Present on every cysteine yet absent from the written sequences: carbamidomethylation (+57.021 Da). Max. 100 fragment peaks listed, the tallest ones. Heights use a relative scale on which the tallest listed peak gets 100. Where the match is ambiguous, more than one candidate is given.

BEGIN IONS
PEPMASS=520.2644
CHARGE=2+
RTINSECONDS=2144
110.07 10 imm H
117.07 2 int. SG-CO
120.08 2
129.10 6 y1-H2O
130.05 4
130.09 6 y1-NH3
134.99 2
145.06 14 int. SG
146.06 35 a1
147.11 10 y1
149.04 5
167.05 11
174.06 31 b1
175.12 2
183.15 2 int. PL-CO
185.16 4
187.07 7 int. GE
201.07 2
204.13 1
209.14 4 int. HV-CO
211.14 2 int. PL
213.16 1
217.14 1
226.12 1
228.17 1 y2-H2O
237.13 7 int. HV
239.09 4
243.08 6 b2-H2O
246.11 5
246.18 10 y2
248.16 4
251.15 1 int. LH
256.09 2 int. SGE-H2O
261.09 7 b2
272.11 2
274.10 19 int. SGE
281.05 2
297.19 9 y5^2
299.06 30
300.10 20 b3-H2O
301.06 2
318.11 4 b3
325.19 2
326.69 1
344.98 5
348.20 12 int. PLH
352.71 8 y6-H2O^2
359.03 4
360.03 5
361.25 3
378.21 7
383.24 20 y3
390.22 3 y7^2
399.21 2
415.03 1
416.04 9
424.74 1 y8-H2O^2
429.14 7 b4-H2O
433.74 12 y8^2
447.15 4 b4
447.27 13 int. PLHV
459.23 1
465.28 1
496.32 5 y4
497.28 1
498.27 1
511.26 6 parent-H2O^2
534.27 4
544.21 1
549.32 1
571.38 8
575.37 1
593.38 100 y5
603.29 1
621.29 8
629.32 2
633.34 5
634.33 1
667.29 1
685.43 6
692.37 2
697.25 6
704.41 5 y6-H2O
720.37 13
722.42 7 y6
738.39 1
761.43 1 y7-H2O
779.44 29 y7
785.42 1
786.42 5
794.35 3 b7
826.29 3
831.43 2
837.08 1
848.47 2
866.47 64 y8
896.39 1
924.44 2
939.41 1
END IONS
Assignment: [Acetyl]-MSGEPLHVK
Posterior probability: 99%
Modified residues: acetylation on the N-terminus; Chemical formula: C45H74N12O14S; Calculated monoisotopic mass: 1038.5168 Da; Error: -2.5 ppm; Cleavages seen: 8 of 8; Species: Homo sapiens

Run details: Sample organism: Homo sapiens. Proteins were subjected to digestion with trypsin. Fragmentation type: HCD.